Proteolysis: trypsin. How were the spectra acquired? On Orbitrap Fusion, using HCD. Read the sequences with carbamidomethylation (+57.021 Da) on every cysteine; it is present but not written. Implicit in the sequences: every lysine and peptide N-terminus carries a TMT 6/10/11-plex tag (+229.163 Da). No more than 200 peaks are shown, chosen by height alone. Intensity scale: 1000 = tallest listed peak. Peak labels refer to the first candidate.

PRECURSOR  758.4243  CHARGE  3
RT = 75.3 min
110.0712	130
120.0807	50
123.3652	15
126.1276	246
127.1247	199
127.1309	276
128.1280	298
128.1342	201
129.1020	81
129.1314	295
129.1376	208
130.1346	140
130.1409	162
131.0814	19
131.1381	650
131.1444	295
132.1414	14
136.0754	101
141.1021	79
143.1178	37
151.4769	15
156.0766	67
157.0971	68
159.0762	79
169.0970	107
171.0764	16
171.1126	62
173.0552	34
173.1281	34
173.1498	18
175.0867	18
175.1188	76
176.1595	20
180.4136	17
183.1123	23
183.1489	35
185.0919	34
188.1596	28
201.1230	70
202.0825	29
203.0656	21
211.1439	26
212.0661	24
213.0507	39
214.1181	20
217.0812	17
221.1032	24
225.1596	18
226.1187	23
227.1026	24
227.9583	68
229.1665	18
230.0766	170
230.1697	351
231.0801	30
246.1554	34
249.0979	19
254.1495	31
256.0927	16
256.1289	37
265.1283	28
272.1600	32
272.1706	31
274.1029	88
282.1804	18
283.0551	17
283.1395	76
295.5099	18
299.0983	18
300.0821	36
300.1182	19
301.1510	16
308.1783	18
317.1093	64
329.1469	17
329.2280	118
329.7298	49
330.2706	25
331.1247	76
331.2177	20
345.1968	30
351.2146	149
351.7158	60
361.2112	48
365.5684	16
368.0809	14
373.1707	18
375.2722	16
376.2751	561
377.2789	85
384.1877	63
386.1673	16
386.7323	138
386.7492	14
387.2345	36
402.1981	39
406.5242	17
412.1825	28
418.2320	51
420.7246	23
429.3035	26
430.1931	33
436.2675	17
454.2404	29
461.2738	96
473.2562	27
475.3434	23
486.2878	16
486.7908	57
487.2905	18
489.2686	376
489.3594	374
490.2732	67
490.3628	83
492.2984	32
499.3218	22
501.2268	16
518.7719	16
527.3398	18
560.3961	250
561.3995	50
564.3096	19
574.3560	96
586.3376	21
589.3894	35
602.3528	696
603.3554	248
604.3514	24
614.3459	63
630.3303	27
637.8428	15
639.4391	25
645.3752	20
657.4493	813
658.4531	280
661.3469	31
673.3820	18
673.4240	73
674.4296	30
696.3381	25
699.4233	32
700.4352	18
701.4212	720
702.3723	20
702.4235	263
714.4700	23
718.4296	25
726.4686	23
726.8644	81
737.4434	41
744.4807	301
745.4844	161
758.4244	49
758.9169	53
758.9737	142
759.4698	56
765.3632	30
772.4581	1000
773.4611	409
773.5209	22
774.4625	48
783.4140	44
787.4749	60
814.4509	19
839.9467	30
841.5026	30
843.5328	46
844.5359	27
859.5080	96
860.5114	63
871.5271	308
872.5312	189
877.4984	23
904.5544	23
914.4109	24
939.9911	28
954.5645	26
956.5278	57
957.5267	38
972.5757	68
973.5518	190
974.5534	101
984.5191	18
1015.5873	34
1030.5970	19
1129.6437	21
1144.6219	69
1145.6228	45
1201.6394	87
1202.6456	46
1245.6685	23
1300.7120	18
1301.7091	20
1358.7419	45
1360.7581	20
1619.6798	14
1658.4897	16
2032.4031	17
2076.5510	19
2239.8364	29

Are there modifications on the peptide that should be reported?
No modifications to list.

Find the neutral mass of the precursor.
2272.251 Da, which is the difference m/z − 1.00728 multiplied by 3.

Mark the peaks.
y1 +K 376.2751 | y2 +L 489.3594 | y3 +A 560.3961 | y4 +P 657.4493 | y4^2+ 329.2280 | y5 +S 744.4807 | y6 +D 859.5080 | y7 +N 973.5518 | y9 +GV 1129.6437 | b1 +M 361.2112 | b2 +G 418.2320 | b3 +A 489.2686 | b4 +I 602.3528 | b5 +V 701.4212 | b6 +A 772.4581 | b7 +V 871.5271 | b8 +T 972.5757 | b10 +GD 1144.6219 | b11 +G 1201.6394 | b12 +V 1300.7120 | y4-H2O 639.4391 | y5-H2O 726.4686 | y6-H2O 841.5026 | y7-NH3 956.5278 | b8-H2O 954.5645 | a3 461.2738 | a4 574.3560 | a5 673.4240 | a7 843.5328 | prec^3+ 758.4244 | internal-GV-CO 129.1020 | internal-TG-CO 131.0814 | internal-PA-CO 141.1021 | internal-VA-CO 143.1178 | internal-GV 157.0971 | internal-TG 159.0762 | internal-PA 169.0970 | internal-VA 171.1126 | internal-GD 173.0552 | internal-VT-CO 173.1281 | internal-VT-H2O 183.1123 | internal-SP 185.0919 | internal-VT 201.1230 | internal-ND-CO 202.0825 | internal-DS 203.0656 | internal-VN 214.1181 | internal-ND 230.0766 | internal-AVT-H2O 254.1495 | internal-TGD-H2O 256.0927 | internal-SPA 256.1289 | internal-AVT 272.1600 | internal-TGD 274.1029 | internal-PAL 282.1804 | internal-NDS-H2O 299.0983 | internal-DSP 300.1182 | internal-NDS 317.1093 | internal-VND 329.1469 | internal-TGDG 331.1247 | internal-VTGD 373.1707 | internal-DGVN 386.1673 | tag ion 230.1697 | tag reporter 126.1276 | tag reporter 127.1247 | tag reporter 127.1309 | tag reporter 128.1280 | tag reporter 128.1342 | tag reporter 129.1314 | tag reporter 129.1376 | tag reporter 130.1346 | tag reporter 130.1409 | tag reporter 131.1381 | tag reporter 131.1444 | tag reporter 13C 132.1414 | internal-ND 13C 231.0801 | y4^2+ 13C 329.7298 | y1 13C 377.2789 | b3 13C 490.2732 | y2 13C 490.3628 | y3 13C 561.3995 | b4 13C 603.3554 | y4 13C 658.4531 | a5 13C 674.4296 | b5 13C 702.4235 | y5 13C 745.4844 | b6 13C 773.4611 | b6 13C2 774.4625 | a7 13C 844.5359 | y6 13C 860.5114 | b7 13C 872.5312 | y7-NH3 13C 957.5267 | y7 13C 974.5534 | b10 13C 1145.6228 | b11 13C 1202.6456 | b12 13C 1301.7091

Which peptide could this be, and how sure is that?
1. MGAIVAVTGDGVNDSPALK [99%]